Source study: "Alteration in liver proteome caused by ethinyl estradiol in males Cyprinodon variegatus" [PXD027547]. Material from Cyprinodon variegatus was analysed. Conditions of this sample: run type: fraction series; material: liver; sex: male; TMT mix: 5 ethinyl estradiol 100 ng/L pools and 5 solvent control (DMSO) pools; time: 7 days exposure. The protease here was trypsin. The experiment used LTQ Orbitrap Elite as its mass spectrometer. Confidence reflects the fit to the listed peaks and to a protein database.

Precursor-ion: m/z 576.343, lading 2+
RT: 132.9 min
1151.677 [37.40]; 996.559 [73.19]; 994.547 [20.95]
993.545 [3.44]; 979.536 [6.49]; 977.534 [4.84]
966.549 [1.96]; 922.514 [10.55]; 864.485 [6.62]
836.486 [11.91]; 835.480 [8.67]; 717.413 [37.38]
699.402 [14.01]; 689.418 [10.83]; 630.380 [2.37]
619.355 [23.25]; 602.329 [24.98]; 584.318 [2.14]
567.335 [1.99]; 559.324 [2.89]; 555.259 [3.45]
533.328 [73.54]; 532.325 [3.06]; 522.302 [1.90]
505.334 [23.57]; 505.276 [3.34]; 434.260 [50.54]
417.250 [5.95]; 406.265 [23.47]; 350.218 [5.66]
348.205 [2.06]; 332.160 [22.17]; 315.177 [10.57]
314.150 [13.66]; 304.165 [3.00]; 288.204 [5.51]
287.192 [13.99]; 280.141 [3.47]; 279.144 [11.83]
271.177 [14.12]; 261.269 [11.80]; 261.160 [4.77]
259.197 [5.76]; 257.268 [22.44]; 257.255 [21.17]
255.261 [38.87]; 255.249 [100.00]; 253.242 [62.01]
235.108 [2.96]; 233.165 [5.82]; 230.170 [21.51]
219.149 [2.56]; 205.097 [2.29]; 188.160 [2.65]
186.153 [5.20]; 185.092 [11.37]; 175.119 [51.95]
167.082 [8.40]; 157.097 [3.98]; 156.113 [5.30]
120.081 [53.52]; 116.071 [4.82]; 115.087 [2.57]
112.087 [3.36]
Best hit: [TMT6plex]-GFVPSFLR
Certainty: 99%
Also possible: nothing close
Elemental formula: C53[13C]4H87N12[15N]O12
Calculated mass: 1150.6702 Da
Matched intensity: 56%
Bonds covered: 7 of 7
Protein match: Dicarboxylate carrier UCP2 (A0A3Q2DR56)
Location: 269-276
Stretches of unproven order: none
Peak assignments: 112.087 imm(R-NH3) | 120.081 imm(F) | 157.097 internal PS-CO | 167.082 internal PS-H2O | 175.119 y1 | 185.092 internal PS | 230.170 cleaved tag | 233.165 internal FL-CO | 235.108 internal SF | 259.197 a1 | 261.160 internal FL | 271.177 y2-NH3 | 287.192 b1 | 288.204 y2 | 314.150 internal PSF-H2O | 332.160 internal PSF | 406.265 a2 | 434.260 b2 | 505.276 y4-NH3 | 505.334 a3 | 522.302 y4 | 533.328 b3 | 567.335 p-H2O++ | 602.329 y5-NH3 | 619.355 y5 | 630.380 b4 | 689.418 a5 | 699.402 b5-H2O | 717.413 b5 | 836.486 a6 | 864.485 b6 | 1151.677 p